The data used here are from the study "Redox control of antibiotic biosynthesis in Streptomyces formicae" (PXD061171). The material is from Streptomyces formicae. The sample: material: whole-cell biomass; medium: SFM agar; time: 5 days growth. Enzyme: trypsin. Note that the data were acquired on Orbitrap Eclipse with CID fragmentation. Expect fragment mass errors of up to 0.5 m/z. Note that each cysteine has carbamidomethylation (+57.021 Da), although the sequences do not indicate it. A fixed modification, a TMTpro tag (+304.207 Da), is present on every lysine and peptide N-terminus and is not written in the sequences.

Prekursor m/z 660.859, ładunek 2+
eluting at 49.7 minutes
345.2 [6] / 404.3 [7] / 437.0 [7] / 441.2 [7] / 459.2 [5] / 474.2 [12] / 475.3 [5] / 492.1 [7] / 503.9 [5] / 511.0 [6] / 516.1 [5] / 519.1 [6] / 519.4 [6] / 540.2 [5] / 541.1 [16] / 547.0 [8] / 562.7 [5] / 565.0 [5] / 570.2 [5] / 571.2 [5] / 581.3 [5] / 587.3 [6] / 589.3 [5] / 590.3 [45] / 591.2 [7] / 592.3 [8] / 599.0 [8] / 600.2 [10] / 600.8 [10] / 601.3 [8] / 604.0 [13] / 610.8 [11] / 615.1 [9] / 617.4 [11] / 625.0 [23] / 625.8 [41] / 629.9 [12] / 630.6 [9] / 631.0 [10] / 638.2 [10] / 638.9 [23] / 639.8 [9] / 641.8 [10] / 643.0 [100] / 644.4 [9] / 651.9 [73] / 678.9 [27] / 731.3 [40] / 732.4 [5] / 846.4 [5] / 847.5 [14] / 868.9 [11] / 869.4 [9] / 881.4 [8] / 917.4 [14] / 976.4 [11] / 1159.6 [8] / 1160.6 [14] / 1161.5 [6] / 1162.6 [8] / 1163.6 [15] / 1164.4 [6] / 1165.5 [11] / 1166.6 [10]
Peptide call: VADAGEEGLR
Certainty: 0.98
Elemental formula: C49[13C]7H94N14[15N]2O20 | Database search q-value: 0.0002 | Source protein: Phosphatase YfbT (KY5_2413c, A0A291Q6T2) | Order not shown by the fragments: A4-E6, G8-R10
Peak annotations: y3 = 345.2, b1 = 404.3, y9^2 = 459.2, y4 = 474.2, b2 = 475.3, b3 = 590.3, b3 13C = 591.2, prec-H2O^2 = 651.9, y7 = 731.3, y7 13C = 732.4, y8 = 846.4, b6 = 847.5, y9 = 917.4, b7 = 976.4